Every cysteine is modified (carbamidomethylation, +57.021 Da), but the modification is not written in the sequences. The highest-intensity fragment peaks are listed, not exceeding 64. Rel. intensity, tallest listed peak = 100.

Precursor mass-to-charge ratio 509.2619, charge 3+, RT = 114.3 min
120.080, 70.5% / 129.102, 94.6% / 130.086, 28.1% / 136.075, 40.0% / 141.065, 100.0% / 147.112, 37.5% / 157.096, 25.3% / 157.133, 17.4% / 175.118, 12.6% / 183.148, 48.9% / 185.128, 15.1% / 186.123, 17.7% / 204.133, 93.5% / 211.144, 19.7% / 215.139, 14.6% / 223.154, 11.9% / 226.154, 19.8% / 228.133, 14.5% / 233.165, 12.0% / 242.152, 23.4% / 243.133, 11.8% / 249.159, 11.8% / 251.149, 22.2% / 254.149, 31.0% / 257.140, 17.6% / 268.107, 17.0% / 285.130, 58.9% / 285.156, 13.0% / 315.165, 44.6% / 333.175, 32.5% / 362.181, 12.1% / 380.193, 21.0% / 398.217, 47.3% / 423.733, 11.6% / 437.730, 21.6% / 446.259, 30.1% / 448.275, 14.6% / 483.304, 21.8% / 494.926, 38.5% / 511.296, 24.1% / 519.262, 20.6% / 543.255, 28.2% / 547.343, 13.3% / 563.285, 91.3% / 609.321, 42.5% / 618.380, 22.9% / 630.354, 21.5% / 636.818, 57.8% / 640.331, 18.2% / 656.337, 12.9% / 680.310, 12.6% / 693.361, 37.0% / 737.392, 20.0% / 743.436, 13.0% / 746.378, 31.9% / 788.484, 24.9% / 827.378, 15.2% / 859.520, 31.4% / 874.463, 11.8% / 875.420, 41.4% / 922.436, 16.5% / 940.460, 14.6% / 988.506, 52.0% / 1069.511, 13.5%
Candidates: {"(carb)-PLFHLEHYIEGK": "very high, 99%"}
PTMs: carbamylation on the N-terminus | Molecular formula: C72H104N18O19 | Mass error: -5.7 ppm | Share of listed intensity explained: 63% | Backbone bonds with an ion: 11 of 11 | Species: Homo sapiens | Residues whose order the peaks leave open: none
Explained peaks: 120.08 = Imm-F; 129.10 = y1-H2O; 130.09 = y1-NH3; 136.08 = Imm-Y; 141.07 = b1; 147.11 = y1; 186.12 = y2-H2O; 204.13 = y2; 215.14 = int. LE-CO; 223.15 = int. HL-CO; 226.15 = a2; 243.13 = int. LE; 251.15 = int. HL; 254.15 = b2; 315.17 = y3-H2O; 333.18 = y3; 362.18 = int. HLE-H2O; 380.19 = int. HLE; 398.22 = int. LFH; 446.26 = y4; 511.30 = int. LFHL; 543.26 = int. LEHY; 563.29 = y9²⁺; 609.32 = y5; 636.82 = y10²⁺; 693.36 = y11²⁺; 746.38 = y6; 875.42 = y7; 988.51 = y8

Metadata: Taxonomy: Homo sapiens. The sample: run type: fraction series; strain: HEK293; material: cells; dose: 1 mg peptide; fraction: 03. The peptides come from proteins digested with trypsin. Fragmentation was carried out by HCD.